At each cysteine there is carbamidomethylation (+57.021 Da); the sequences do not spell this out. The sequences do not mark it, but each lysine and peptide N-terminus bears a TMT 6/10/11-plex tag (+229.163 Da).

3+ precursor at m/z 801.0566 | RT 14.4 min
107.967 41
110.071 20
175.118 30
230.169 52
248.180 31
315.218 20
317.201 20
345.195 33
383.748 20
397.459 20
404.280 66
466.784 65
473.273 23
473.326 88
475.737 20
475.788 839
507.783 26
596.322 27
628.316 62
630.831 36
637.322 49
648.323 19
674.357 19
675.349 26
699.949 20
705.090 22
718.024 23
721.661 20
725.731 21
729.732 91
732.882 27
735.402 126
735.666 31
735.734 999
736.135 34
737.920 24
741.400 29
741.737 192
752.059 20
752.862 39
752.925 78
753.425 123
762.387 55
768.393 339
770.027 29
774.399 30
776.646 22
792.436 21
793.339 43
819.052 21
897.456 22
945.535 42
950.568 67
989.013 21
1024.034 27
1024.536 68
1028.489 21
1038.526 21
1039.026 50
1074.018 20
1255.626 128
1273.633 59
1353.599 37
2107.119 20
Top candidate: DQKDS(ph)GS(ph)DPSHRPK [0.85] or DQKDS(ph)GSDPS(ph)HRPK [0.10]
Mods: phosphorylation on S5 and phosphorylation on S7
Calculated mass: 2400.1445 Da
Protein: Histone acetyltransferase (kat7b, Q7ZW29)
Position in protein: 118-131
Order taken from the database: Q2-D4, S5-D8, P9-S10, P13-K14
Fragment assignments (top candidate): imm H = 110.071; cleaved tag = 230.169; y3^2+ = 315.218; a1 = 317.201; b1 = 345.195; y4^2+ = 383.748; y6-H2O^2+ = 466.784; b4^2+ = 473.273; y2 = 473.326; y6^2+ = 475.788; b5-H3PO4^2+ = 507.783; y9-H3PO4^2+ = 596.322; precursor-H3PO4^3+ = 768.393; b4 = 945.535; y6 = 950.568; b8-H3PO4 = 1353.599

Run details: This one is from Danio rerio. Sample details: material: liver; extract: IMAC phosphopeptide enrichment; tmt mix: wild type and elovl6 knockout livers. Digestion of the proteins employed trypsin. Data were collected with HCD fragmentation on Q Exactive Plus.